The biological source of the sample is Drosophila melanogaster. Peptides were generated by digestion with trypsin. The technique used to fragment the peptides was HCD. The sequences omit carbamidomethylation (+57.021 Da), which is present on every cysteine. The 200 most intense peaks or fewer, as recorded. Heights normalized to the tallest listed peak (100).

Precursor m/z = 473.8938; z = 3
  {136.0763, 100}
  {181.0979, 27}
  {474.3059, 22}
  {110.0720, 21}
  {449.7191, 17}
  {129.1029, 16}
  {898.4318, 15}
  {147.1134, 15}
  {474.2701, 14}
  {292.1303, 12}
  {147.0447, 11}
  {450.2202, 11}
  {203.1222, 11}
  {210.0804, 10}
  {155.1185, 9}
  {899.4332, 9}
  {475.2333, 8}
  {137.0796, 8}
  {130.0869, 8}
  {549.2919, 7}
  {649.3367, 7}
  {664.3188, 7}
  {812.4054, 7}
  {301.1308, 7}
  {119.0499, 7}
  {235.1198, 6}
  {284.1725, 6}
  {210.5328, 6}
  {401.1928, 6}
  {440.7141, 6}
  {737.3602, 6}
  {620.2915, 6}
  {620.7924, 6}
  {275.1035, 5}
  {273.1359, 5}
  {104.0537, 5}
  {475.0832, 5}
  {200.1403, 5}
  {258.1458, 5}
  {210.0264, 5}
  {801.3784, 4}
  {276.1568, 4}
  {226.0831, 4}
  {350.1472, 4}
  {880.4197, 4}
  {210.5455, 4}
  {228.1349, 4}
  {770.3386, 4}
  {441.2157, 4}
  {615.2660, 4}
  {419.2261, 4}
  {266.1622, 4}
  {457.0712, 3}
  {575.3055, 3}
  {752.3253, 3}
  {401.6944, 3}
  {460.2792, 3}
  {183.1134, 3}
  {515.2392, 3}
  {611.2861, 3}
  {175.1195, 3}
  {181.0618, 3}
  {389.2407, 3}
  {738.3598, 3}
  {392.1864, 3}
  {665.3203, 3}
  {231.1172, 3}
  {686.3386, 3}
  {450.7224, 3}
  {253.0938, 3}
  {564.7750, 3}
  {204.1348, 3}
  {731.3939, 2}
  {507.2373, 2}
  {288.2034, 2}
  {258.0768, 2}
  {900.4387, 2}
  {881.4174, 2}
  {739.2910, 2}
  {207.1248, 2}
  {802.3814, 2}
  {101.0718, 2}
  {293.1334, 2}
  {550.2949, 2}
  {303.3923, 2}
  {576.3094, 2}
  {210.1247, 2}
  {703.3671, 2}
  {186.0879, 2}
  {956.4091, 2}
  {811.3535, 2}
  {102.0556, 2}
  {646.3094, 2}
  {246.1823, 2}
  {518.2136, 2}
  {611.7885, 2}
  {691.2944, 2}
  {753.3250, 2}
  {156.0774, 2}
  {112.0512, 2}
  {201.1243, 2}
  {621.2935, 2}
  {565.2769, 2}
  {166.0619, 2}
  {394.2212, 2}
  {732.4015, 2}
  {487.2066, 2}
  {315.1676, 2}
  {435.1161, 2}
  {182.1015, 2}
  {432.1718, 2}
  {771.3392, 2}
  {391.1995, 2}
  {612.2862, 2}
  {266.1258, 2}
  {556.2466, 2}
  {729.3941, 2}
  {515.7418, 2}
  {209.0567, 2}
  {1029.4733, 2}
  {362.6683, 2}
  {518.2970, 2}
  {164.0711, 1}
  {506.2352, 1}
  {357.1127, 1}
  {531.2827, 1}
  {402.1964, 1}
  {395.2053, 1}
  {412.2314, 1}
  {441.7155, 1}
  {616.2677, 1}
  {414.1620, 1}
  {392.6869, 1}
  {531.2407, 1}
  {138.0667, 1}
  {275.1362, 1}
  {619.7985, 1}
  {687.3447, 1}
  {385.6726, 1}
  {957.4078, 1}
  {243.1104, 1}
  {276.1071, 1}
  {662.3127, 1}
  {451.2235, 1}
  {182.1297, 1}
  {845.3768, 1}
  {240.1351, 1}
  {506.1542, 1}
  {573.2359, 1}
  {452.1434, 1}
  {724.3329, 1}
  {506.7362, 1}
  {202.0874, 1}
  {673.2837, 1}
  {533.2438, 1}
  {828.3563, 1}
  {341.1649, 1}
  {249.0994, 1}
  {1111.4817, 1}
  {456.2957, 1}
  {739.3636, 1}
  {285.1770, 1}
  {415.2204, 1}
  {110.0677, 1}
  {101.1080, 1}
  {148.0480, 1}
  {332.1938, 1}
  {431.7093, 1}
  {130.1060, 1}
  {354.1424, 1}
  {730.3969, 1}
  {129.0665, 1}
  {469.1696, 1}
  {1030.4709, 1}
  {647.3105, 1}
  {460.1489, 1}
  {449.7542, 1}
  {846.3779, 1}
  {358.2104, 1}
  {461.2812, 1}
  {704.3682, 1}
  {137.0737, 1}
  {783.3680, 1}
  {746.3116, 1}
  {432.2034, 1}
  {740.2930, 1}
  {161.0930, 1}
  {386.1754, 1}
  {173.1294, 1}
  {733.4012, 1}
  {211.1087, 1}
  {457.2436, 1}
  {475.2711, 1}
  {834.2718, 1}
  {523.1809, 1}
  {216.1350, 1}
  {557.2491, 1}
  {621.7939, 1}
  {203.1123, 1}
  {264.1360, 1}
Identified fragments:
ion	m/z
immonium Q	101.0718
immonium K	101.1080
immonium M	104.0537
immonium H	110.0720
y1-H2O	129.1029
y1-NH3	130.0869
y1-H2O iso1	130.1060
immonium Y	136.0763
immonium Y iso1	137.0796
y1	147.1134
internal QV-CO	200.1403
internal VM-CO	203.1222
internal PH-CO	207.1248
internal QV	228.1349
internal VM	231.1172
internal PH	235.1198
internal HD	253.0938
a2	264.1360
internal HQ	266.1258
y2-H2O	266.1622
b2-NH3	275.1035
b2-NH3 iso1	276.1071
y2	284.1725
y2 iso1	285.1770
b2	292.1303
b2 iso1	293.1334
internal PHD	350.1472
b3	391.1995
y6-H2O^2	392.1864
y6-H2O^2 iso1	392.6869
y3-H2O	394.2212
y3-NH3	395.2053
y6^2	401.1928
y6^2 iso1	401.6944
y6^2 iso2	402.1964
y3	412.2314
y7-H2O^2	440.7141
y7-H2O^2 iso1	441.2157
y7-H2O^2 iso2	441.7155
y7^2	449.7191
y7^2 iso1	450.2202
y7^2 iso2	450.7224
y7^2 iso3	451.2235
internal PHDH	487.2066
y8-H2O^2	506.2352
y8-H2O^2 iso1	506.7362
y8^2	515.2392
y8^2 iso1	515.7418
internal HDHQ	518.2136
y4-H2O	531.2827
y4	549.2919
y4 iso1	550.2949
y9^2	564.7750
y9^2 iso1	565.2769
internal PHDHQ	615.2660
internal PHDHQ iso1	616.2677
y10-H2O^2	619.7985
y10-NH3^2	620.2915
y10-NH3^2 iso1	620.7924
y10-NH3^2 iso2	621.2935
y10-NH3^2 iso3	621.7939
y5-H2O	646.3094
y5-H2O iso1	647.3105
y5	664.3188
y5 iso1	665.3203
internal PHDHQH	752.3253
internal PHDHQH iso1	753.3250
y6-H2O	783.3680
y6	801.3784
y6 iso1	802.3814
y7-H2O	880.4197
y7-H2O iso1	881.4174
y7	898.4318
y7 iso1	899.4332
y7 iso2	900.4387
y8	1029.4733
y8 iso1	1030.4709
Peptide matches:
1) YQVMPHDHQHK: near certain, 99%
Molecular formula: C62H90N20O17S
Precursor mass error: +5.8 ppm
Neutral mass: 1418.660 Da
Order not shown by the fragments: Y1-Q2